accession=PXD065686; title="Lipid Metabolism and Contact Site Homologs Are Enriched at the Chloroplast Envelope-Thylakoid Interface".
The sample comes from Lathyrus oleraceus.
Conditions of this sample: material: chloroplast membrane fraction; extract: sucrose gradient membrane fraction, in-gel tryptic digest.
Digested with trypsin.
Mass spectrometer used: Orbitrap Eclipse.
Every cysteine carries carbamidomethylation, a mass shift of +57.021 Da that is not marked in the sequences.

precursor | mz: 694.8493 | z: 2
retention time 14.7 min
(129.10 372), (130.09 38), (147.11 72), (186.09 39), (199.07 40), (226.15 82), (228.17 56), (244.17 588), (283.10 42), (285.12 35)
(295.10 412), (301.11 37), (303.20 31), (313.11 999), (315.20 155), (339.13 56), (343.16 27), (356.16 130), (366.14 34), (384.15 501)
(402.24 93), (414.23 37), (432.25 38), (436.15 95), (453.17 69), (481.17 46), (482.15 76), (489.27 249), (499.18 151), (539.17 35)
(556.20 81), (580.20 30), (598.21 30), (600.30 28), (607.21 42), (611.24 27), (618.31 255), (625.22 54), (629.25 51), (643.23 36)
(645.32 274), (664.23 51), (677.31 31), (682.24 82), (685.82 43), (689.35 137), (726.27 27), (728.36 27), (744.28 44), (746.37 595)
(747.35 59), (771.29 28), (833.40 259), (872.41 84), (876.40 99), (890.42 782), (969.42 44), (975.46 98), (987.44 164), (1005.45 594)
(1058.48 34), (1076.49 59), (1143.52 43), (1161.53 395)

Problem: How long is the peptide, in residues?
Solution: Peptide length = 13 residues.

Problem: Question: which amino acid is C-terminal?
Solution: K, that is, lysine.

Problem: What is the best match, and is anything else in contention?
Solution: VKGEVEEGEEGVK [95%]

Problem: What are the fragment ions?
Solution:
1161.53 → y11
129.10 → y1-H2O
645.32 → y12²⁺
618.31 → y6
876.40 → y8
975.46 → y9
147.11 → y1
747.35 → y7
228.17 → b2
1143.52 → b11
432.25 → y4
130.09 → y1-NH3
414.23 → b4
303.20 → y3
600.30 → y6-H2O

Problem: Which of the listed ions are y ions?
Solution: y1, y3, y4, y6, y7, y8, y9, y11 and y12.

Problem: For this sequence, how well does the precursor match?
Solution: The error is +0.7 ppm relative to the theoretical m/z of 694.8488.

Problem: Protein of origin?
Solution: Adenine nucleotide transporter bt1 (KIW84_051024, A0A9D4WKY1, Pisum sativum), residues 83 to 95.